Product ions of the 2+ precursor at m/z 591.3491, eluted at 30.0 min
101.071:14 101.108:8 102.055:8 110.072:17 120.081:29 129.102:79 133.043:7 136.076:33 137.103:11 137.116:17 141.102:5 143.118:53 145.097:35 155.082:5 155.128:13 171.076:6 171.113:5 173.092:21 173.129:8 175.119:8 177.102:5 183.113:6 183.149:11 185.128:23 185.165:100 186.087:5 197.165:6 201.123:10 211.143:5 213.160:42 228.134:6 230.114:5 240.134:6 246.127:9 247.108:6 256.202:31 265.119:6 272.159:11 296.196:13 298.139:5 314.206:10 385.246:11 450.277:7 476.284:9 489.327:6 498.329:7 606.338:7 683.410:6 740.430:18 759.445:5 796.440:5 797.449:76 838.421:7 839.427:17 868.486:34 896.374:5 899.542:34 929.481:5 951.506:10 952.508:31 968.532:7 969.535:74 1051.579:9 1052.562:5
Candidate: LVTAGGGQILSR(+10.01)
Est. probability: 99%
Precursor mass error: +2.8 ppm
Share of listed intensity explained: 52%
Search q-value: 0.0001
Measured neutral mass: 1180.684 Da
Ions assigned: 101.071 -> imm(Q); 145.097 -> internal-TA-CO; 155.082 -> internal-TA-H2O; 173.092 -> internal-TA; 173.129 -> internal-VT-CO; 183.113 -> internal-VT-H2O; 185.128 -> y1; 185.165 -> a2; 186.087 -> internal-GQ; 201.123 -> internal-VT; 213.160 -> b2; 230.114 -> internal-TAG; 272.159 -> y2; 296.196 -> b3-H2O; 314.206 -> b3; 385.246 -> b4; 498.329 -> y4; 683.410 -> y6; 740.430 -> y7; 797.449 -> b9; 868.486 -> y9; 952.508 -> y10-NH3; 969.535 -> y10; 1051.579 -> y11-NH3

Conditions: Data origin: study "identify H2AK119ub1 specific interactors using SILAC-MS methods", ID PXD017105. Sample source (organism): Homo sapiens. The sample: strain: HEK293T; material: nuclear extract pull-down; extract: mononucleosome pull-down, in-gel digest; bait: H2AK119ub1 mononucleosome and unmodified H2A mononucleosome mixed. Digestion: trypsin. The spectra come from Q Exactive, and fragmentation was by HCD.